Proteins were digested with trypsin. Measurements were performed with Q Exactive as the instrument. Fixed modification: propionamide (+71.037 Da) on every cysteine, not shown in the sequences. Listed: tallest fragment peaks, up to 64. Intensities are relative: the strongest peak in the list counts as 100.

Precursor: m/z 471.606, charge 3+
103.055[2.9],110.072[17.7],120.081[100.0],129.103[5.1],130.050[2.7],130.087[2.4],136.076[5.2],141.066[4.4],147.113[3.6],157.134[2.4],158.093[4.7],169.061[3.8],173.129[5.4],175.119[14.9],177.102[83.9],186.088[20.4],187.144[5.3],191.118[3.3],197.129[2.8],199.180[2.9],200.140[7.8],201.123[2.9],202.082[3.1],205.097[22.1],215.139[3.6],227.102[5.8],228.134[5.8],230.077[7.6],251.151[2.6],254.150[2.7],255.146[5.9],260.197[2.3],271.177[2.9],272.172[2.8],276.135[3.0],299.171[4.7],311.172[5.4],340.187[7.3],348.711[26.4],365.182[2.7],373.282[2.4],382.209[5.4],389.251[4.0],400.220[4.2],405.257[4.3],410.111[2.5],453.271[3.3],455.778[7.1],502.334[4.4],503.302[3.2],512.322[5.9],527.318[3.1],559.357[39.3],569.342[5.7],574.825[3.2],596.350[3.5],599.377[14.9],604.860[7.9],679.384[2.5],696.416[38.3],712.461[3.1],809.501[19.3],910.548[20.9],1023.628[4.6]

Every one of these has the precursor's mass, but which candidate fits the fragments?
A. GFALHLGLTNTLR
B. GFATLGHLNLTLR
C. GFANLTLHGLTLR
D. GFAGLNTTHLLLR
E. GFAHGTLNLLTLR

Best fit: C
The number of matched b and y ions is 7 for A, 7 for B, 16 for C, 5 for D and 7 for E.

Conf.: firm, 99%
Peak assignments:
mz,ion
110.07,imm H
120.08,imm F
158.09,y1-NH3
175.12,y1
177.10,a2
186.09,int AN
187.14,int LT-CO
197.13,int LT-H2O
200.14,int NL-CO
205.10,b2
215.14,int LT
228.13,int NL
251.15,int LH
271.18,y2-NH3
276.14,b3
299.17,int ANL
348.71,y6(2+)
389.25,y3
400.22,int ANLT
405.26,y7(2+)
455.78,y8(2+)
502.33,y4
512.32,y9(2+)
559.36,y5
569.34,y10(2+)
596.35,y11-NH3(2+)
604.86,y11(2+)
679.38,y6-NH3
696.42,y6
809.50,y7
910.55,y8
1023.63,y9